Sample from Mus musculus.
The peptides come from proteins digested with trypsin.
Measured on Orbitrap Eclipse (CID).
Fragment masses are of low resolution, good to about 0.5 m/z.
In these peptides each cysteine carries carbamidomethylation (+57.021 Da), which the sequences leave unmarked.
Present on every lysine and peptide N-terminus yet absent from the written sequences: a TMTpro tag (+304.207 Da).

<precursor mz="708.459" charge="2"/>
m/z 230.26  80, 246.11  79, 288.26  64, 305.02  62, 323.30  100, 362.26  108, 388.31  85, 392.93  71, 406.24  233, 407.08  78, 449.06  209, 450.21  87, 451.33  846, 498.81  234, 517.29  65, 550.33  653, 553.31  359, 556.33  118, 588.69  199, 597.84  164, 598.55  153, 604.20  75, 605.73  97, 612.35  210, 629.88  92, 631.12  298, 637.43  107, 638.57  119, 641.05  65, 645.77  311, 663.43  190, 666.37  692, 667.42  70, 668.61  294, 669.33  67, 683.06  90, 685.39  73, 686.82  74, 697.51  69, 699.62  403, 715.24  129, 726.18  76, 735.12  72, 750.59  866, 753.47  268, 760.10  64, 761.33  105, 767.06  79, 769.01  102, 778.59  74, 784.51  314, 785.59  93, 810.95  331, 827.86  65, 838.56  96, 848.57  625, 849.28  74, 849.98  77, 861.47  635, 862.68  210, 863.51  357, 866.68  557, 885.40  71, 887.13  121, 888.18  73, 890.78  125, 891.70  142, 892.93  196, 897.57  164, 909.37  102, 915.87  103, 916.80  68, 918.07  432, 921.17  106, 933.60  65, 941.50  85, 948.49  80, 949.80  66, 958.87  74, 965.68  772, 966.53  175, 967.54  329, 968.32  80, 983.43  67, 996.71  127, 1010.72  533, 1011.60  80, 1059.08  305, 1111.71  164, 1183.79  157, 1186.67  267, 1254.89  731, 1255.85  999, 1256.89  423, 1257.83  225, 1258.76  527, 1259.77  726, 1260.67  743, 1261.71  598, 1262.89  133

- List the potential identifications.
  TFLSIVK, probability 0.99

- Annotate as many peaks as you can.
    406.24 b1
  407.08 b1 iso1
  451.33 y1
  550.33 y2
  553.31 b2
  638.57 a3
  663.43 y3
  666.37 b3
  667.42 b3 iso1
  699.62 precursor-H2O++
  750.59 y4
  753.47 b4
  848.57 b5-H2O
  863.51 y5
  866.68 b5
  965.68 b6
  966.53 b6 iso1
  1010.72 y6
  1011.60 y6 iso1

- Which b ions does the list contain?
  b1, b2, b3, b4, b5 and b6.